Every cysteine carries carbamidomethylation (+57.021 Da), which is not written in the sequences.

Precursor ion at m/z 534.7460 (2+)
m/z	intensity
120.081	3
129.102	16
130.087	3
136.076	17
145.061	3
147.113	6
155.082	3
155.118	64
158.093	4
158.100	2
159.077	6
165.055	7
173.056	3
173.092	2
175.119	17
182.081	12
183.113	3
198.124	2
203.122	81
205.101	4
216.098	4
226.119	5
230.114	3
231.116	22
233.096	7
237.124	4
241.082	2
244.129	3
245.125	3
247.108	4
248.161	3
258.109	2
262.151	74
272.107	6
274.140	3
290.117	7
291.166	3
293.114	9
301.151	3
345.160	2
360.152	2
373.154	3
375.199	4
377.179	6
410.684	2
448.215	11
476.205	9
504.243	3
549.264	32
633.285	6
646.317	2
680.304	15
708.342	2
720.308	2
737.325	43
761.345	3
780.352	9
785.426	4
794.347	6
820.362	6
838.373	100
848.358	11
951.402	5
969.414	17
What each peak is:
  155.08 internal-TA-H2O
  158.09 y1-NH3+
  159.08 internal-TG
  173.09 internal-TA
  175.12 y1+
  203.12 a2+
  205.10 internal-MT-CO
  231.12 b2+
  233.10 internal-MT
  245.13 y2-NH3+
  262.15 y2+
  272.11 internal-MTG-H2O
  290.12 internal-MTG
  360.15 y3-NH3+
  377.18 y3+
  410.68 y8-H2O++
  448.22 y4+
  476.21 y9-H2O++
  549.26 y5+
  680.30 y6+
  737.33 y7+
  820.36 y8-H2O+
  838.37 y8+
  951.40 y9-H2O+
  969.41 y9+
Ranking:
* VMTGMTADSR - 99%
Modified residues: none | Explained intensity: 66% | Bonds covered: 9 of 9 | From protein: Proteasome subunit alpha type-6 (PSMA6, P60900) | Protein positions: 79-88 | Observed mass: 1067.477 Da | Residues the ladder does not order: none

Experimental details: The sample comes from Homo sapiens. Sample details: clinical group: histologically normal; time: adult; material: monocytes; extract: basic reversed-phase peptide fractionation; method: basic reversed-phase fractionation, LTQ Orbitrap Elite; fraction: 16. Fragmentation used: HCD.